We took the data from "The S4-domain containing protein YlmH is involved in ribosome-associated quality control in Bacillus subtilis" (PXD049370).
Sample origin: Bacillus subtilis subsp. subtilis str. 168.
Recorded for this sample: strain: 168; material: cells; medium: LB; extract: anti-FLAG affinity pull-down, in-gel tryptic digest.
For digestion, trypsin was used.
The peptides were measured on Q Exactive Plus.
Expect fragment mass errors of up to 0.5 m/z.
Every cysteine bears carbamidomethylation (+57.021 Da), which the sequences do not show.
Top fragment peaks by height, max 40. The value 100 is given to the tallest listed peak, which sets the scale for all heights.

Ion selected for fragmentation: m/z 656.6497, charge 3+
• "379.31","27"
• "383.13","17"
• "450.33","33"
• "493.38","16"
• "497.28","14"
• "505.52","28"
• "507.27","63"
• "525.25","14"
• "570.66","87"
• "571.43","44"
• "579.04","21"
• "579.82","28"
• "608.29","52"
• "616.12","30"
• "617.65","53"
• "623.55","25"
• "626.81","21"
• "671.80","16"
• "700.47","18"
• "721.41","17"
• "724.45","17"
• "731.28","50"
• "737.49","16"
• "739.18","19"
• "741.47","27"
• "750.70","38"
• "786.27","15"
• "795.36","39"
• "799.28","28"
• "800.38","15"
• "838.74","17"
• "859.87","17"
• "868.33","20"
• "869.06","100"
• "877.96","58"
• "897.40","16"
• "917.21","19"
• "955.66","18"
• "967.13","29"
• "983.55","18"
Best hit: no peptide assigned